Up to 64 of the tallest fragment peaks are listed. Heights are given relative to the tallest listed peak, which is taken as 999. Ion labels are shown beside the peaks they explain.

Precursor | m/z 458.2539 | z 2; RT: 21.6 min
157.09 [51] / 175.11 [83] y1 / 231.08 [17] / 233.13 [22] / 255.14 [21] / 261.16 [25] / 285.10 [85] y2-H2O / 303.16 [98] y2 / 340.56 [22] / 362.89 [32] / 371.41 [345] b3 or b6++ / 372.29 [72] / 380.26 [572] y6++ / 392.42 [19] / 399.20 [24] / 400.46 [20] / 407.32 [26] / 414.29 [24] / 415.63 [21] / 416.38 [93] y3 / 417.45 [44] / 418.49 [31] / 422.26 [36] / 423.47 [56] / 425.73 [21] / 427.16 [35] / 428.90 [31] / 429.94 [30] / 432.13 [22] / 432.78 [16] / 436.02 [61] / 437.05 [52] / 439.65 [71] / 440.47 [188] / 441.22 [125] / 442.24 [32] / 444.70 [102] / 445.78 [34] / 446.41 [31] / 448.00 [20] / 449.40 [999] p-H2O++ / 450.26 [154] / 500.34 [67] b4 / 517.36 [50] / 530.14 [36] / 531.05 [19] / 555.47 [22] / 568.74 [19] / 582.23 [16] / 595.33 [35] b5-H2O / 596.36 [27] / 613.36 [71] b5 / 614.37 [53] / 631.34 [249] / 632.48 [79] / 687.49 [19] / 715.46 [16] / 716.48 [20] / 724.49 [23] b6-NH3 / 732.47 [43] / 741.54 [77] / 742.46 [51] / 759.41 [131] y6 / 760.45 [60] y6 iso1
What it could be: {"RVDEIQR": "95%"}
Mods: none
Elemental formula: C37H66N14O13
Calculated monoisotopic mass: 914.4934 Da
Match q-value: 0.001
Species: Clostridioides difficile
Measured neutral mass: 914.493 Da
Residues the ladder does not order: V2-E4

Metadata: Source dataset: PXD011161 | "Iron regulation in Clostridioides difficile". Sample: Clostridioides difficile 050-P50-2011. Conditions of this sample: material: cells (cytoplasmic proteome); genotype: wild type; treatment: high iron; dose: 15 µM iron; time: exponential growth phase; medium: Clostridium difficile minimal medium (CDMM). enzyme=trypsin. Fragmentation by CID; spectra measured on LTQ Orbitrap Elite. Fragment m/z values are accurate only to about 0.5.